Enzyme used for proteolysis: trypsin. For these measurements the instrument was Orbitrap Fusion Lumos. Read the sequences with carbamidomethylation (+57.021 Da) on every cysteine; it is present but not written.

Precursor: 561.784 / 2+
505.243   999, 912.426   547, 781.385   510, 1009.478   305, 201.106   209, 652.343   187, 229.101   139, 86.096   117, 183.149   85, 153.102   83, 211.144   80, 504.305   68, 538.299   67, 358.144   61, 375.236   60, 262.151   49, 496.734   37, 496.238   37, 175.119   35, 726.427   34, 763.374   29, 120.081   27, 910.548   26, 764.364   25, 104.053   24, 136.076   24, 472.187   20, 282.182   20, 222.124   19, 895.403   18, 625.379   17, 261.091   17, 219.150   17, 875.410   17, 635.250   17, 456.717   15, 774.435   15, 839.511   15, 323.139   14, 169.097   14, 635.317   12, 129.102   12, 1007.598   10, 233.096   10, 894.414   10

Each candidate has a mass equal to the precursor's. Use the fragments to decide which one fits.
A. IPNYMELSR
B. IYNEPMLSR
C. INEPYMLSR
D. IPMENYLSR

Choice D (IPMENYLSR). Matched b and y ions stand at 9 for A, 5 for B, 5 for C and 11 for D.

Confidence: 99%
Ions assigned:
y1 175.119
y2 262.151
y3 375.236
y4 538.299
y5 652.343
y6 781.385
y7 912.426
y7(2+) 456.717
y8 1009.478
y8(2+) 505.243
b2 211.144
y5-NH3 635.317
y6-H2O 763.374
y6-NH3 764.364
y7-H2O 894.414
y7-NH3 895.403
y8-H2O(2+) 496.238
y8-NH3(2+) 496.734
a2 183.149
int. PM-CO 201.106
int. PM 229.101
int. ME-CO 233.096
int. ME 261.091
int. PME 358.144
int. PMEN 472.187
int. PMENY 635.250
immonium L/I 86.096
immonium M 104.053
immonium Y 136.076
Probable co-eluting peptide: LPALTHLISR (2+), giving b3 282.182, y5 625.379, y6 726.427, y7 839.511, y8 910.548, y9 1007.598